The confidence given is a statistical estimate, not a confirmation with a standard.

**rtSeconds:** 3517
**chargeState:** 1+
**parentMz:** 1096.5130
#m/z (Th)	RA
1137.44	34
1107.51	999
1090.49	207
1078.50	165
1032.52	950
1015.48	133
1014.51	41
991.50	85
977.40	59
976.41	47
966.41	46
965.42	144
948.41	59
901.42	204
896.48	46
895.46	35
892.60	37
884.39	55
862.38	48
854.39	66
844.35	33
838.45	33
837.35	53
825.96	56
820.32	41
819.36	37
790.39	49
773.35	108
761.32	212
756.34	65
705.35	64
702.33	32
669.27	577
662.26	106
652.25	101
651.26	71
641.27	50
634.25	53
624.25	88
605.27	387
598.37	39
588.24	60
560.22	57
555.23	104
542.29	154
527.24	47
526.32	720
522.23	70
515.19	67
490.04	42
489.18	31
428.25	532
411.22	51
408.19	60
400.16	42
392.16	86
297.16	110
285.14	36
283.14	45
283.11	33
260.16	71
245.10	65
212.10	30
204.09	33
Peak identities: 245.10 = b2+, 260.16 = y2+, 283.14 = int NPA, 297.16 = int PAQ, 392.16 = b3+, 408.19 = int PFY, 411.22 = y4-NH3+, 428.25 = y4+, 522.23 = int PFYN, 542.29 = y5+, 555.23 = b4+, 605.27 = b5-CH4SO+, 651.26 = b5-H2O+, 652.25 = b5-NH3+, 669.27 = b5+, 702.33 = b6-CH4SO+, 705.35 = y6+, 819.36 = b7-H2O+, 820.32 = b7-NH3+, 837.35 = b7+, 901.42 = b8-CH4SO+, 965.42 = b8+, 1032.52 = precursor-CH4SO+, 1078.50 = precursor-H2O+
Proposed peptides:
1) M[Oxidation]PFYNPAQL | 99%
Chemical formula: C51H73N11O14S | Theoretical neutral mass: 1095.5059 Da | Precursor error: -0.2 ppm | Bond coverage: 6 of 8 | Precursor neutral mass: 1095.506 Da

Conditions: Organism of origin: Homo sapiens. Recorded for this sample: strain: C1R.B*07:02; material: B-lymphoblastoid cells; genotype: transfected with HLA-B*07:02; treatment: uninfected; extract: HLA class I peptides immunopurified with W6/32 antibody; fraction: pool 4. Protease digestion: not performed. Instrument | Q Exactive.